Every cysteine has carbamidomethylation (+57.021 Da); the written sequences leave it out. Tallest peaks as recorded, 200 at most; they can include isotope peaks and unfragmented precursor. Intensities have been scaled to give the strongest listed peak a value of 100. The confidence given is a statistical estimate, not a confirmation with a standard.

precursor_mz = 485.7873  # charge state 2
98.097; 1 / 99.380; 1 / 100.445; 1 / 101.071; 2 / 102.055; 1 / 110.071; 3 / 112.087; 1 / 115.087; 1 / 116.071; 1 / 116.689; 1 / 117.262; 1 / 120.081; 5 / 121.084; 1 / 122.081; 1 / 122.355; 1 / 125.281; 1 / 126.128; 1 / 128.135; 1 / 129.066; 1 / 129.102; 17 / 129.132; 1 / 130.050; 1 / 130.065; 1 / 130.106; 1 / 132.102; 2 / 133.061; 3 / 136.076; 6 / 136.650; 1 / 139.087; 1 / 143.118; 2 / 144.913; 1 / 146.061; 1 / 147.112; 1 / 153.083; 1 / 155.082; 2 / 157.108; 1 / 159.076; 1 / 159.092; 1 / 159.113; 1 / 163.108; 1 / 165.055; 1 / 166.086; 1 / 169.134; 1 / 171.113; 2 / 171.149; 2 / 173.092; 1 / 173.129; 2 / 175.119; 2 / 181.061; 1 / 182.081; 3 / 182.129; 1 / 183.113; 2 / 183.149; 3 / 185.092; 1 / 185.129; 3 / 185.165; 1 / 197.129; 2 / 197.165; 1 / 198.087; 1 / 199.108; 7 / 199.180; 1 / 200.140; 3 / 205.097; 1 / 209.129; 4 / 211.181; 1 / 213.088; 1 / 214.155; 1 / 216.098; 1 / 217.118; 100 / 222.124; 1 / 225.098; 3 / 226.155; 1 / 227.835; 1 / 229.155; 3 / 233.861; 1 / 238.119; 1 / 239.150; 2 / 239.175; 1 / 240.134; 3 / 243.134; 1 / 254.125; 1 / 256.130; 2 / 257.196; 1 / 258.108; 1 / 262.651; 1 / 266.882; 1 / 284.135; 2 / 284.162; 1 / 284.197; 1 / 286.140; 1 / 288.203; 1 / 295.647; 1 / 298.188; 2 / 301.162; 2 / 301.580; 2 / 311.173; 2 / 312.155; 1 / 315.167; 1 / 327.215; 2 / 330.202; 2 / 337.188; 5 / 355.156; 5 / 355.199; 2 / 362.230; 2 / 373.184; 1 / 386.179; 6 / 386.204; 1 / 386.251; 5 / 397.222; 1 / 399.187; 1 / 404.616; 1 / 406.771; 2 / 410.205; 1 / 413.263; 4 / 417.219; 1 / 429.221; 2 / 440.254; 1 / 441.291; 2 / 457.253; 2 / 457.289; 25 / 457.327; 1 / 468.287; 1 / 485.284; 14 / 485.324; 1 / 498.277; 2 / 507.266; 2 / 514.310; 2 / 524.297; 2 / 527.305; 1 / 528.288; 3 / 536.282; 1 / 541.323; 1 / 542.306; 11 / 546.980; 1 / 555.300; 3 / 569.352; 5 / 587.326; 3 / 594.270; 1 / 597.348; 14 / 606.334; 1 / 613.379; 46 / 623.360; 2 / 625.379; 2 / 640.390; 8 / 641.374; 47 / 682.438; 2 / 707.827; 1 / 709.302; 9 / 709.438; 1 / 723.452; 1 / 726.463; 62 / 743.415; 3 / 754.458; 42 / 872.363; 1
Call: IGRNTVIPT (firm)
Modified residues: none; Chemical formula: C42H75N13O13; Monoisotopic mass: 969.5607 Da; Mass error: -0.7 ppm; Share of listed intensity explained: 53%; Precursor neutral mass: 969.560 Da; Cleavage: one end was not made by the enzyme; Stretches of unproven order: I1-G2, N4-T5, P8-T9
What each peak is: 217.12 [y2], 330.20 [y3], 171.11 [b2], 327.22 [b3], 542.31 [b5], 641.37 [b6], 754.46 [b7], 102.06 [y1-H2O], 199.11 [y2-H2O], 524.30 [b5-H2O], 262.65 [b5-H2O 2+], 623.36 [b6-H2O], 143.12 [a2], 514.31 [a5], 613.38 [a6], 726.46 [a7], 315.17 [int. NTV], 429.22 [int. GRNT], 112.09 [Imm-R-NH3]

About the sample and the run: Organism: Caenorhabditis elegans. Sample details: strain: syp-4::ha(ie29); gfp::cosa-1(meIs8); genotype: HA-tagged SYP-4, GFP-tagged COSA-1; material: meiotic nuclei from germline; time: young adult (48 hours after L1); medium: peptone-enriched nematode growth medium with E. coli OP50; treatment: bait: anti-HA antibody (SYP-4::HA); extract: anti-HA immunoprecipitation, in-gel digestion. Digest: chymotrypsin.